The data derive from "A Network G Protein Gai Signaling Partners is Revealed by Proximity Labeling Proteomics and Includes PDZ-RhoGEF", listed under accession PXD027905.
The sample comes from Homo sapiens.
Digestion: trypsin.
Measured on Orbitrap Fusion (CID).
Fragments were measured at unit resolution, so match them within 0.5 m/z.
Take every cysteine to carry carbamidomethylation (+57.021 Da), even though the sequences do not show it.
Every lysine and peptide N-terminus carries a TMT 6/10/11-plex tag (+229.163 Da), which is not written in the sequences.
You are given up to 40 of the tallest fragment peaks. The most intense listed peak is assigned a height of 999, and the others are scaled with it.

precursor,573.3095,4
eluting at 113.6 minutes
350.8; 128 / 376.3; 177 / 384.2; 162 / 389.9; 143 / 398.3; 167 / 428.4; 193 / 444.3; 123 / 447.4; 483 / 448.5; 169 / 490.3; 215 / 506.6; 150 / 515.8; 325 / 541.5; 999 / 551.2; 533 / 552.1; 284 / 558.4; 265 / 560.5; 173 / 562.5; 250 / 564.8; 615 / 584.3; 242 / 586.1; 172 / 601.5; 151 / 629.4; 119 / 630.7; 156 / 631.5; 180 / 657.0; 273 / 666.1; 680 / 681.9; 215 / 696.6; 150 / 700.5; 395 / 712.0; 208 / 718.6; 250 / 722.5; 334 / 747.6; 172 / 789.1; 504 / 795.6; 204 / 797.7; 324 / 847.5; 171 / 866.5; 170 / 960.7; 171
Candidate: ATLNAFLYHMGQHSNK, 0.99
Elemental formula: C97[13C]8H162N26[15N]2O27S
Calculated mass: 2289.2094 Da
Error: -0.2 ppm
Explained intensity: 39%
Backbone bonds with an ion: 10 of 15
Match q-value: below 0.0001
Protein: ATPase family AAA domain-containing protein 3B (ATAD3B, Q5T9A4)
Position in protein: 431-446
Protein's organism: Homo sapiens
Peaks accounted for: y9^2 (666.1), b12^2 (789.1), b5 (700.5), y10^2 (722.5), y7^2 (515.8), b8^2 (562.5), y8^2 (584.3), y2 (490.3), y1 (376.3), y3-NH3 (560.5), b6 (847.5), b7 (960.7), b2-H2O or y8-H2O^3 (384.2), y14^3 or b9^2 (630.7), b10^2 (696.6), b4 (629.4)